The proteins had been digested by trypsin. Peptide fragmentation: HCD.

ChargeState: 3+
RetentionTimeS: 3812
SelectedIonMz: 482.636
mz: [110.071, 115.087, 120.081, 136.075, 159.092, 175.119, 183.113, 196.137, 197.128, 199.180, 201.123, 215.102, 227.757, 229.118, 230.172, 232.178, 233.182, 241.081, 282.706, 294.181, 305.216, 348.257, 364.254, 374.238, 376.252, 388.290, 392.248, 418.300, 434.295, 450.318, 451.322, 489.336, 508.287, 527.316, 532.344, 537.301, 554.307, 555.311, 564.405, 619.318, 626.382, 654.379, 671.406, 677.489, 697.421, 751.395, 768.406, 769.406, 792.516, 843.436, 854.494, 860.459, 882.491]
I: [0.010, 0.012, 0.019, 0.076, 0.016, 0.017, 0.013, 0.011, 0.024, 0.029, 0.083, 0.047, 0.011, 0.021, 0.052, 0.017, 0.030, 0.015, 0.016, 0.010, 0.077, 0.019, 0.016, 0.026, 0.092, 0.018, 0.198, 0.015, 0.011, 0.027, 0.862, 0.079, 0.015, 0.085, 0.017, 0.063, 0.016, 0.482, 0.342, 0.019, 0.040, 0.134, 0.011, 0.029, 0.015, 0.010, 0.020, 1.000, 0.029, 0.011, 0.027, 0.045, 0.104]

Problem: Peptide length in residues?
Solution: Its length is 7 residues.

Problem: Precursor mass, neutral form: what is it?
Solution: 1444.886 Da, calculated as (m/z − 1.00728) × 3.

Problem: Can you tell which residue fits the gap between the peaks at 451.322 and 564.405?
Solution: gap=113.083; residue=leucine or isoleucine (L/I); residue mass=113.084

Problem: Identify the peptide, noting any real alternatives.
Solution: [+304.2071]-SYVDLLK[+304.2071]
Estimated confidence: 99%

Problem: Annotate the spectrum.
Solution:
- 136.075: imm(Y)
- 201.123: internal DL-CO
- 215.102: internal VD
- 229.118: internal DL
- 282.706: y2++
- 305.216: intact tag
- 364.254: a1
- 392.248: b1
- 434.295: y1-NH3
- 451.322: y1
- 527.316: a2
- 537.301: b2-H2O
- 555.311: b2
- 564.405: y2
- 626.382: a3
- 654.379: b3
- 677.489: y3
- 751.395: b4-H2O
- 769.406: b4
- 792.516: y4
- 854.494: a5
- 882.491: b5

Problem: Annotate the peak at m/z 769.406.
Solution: m/z 769.406 is assigned as b4, that is, the first 4 residues (SYVD), charge 1+.

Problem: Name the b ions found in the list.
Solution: b1, b2, b3, b4 and b5.

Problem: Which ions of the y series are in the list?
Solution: y1, y2, y3 and y4.

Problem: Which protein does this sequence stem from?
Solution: N-alpha-acetyltransferase 15, NatA auxiliary subunit (NAA15, Q9BXJ9), residues 537 to 543.